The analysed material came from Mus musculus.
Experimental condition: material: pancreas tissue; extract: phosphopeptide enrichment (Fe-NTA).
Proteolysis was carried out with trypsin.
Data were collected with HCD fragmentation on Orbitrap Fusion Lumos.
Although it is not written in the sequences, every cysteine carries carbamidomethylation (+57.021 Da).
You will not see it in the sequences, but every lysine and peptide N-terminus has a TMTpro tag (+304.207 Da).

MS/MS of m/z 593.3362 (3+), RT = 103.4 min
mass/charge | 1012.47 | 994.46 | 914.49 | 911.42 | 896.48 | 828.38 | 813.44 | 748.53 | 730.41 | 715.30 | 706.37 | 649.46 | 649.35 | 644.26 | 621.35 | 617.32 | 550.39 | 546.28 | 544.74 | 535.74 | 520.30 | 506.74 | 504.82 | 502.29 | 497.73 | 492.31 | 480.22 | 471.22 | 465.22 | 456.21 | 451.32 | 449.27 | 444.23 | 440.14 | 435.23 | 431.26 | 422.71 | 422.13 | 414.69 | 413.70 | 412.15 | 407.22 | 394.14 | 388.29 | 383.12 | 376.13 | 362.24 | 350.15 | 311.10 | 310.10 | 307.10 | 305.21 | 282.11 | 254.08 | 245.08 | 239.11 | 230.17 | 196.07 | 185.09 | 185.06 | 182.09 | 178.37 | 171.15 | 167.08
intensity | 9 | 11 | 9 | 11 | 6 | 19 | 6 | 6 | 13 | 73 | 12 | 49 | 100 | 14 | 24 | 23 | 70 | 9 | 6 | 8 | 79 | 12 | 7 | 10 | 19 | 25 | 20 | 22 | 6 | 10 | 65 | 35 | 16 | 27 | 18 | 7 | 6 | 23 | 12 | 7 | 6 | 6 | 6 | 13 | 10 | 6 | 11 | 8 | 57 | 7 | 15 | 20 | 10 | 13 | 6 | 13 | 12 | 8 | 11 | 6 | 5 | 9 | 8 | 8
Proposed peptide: S[+79.9663]GDALTTVVVK
Confidence in the match: confident, 98%
Modified residues: phosphorylation on S1
Precursor mass error: -0.9 ppm
Explained intensity: 33%
Bond coverage: 7 of 10
Organism: Mus musculus
Residues whose order the peaks leave open: S1-D3
Fragment assignments: y1 at 451.32; y2 at 550.39; y3 at 649.46; y4 at 748.53; b3 at 644.26; b4 at 715.30; b5 at 828.38; b2-H3PO4 at 431.26; b3-H3PO4 at 546.28; b4-H3PO4 at 617.32; b5-H3PO4 at 730.41; b6-H2O at 911.42; b7-H2O at 1012.47; whole tag at 305.21